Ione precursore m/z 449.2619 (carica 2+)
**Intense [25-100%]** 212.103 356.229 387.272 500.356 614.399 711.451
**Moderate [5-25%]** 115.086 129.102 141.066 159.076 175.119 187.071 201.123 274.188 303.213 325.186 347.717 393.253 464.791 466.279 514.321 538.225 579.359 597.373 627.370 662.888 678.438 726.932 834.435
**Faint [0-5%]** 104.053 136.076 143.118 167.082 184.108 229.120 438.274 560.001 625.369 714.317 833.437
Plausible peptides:
  ADPNILVR - confident, 99%
PTMs: none | Formula: C39H68N12O12 | Calculated mass: 896.5080 Da | Matched intensity: 70% | Backbone bonds with an ion: 6 of 7 | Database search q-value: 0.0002 | Species: Cellulophaga lytica | Measured neutral mass: 896.509 Da | Order taken from the database: A1-D2
Peaks accounted for:
- 159.076: a2
- 175.119: y1
- 184.108: PN-CO internal
- 187.071: b2
- 212.103: PN internal
- 274.188: y2
- 325.186: PNI internal
- 347.717: y6-NH3^2
- 356.229: y6^2
- 387.272: y3
- 438.274: PNIL internal
- 500.356: y4
- 597.373: y5-NH3
- 614.399: y5
- 711.451: y6

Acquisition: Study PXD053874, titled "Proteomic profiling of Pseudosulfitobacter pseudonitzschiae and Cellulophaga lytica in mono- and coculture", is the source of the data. Species in the dataset: Cellulophaga lytica and Pseudosulfitobacter pseudonitzschiae. The protease here was trypsin. Instrument: Orbitrap Exploris 480, HCD.